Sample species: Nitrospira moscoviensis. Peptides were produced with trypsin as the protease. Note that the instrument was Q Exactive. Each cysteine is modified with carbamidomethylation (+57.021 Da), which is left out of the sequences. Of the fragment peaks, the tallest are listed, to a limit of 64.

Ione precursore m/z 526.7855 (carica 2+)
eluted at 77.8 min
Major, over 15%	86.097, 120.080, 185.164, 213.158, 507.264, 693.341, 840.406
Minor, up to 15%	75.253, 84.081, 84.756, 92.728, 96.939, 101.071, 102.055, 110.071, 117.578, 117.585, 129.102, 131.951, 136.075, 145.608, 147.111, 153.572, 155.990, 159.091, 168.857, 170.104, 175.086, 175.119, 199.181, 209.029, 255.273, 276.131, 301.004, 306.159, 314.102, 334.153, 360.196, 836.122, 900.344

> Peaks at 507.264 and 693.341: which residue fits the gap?
It works out to 186.077, which fits tryptophan (W) (residue mass 186.079).

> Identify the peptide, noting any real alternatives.
1. LVFWFQGR 0.99

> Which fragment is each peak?
86.097  immonium L/I
101.071  immonium Q
120.080  immonium F
159.091  immonium W
175.119  y(1)
185.164  a(2)
213.158  b(2)
276.131  internal FQ
306.159  internal FW-CO
334.153  internal FW
360.196  y(3)
507.264  y(4)
693.341  y(5)
840.406  y(6)

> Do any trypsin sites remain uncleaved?
The peptide contains none.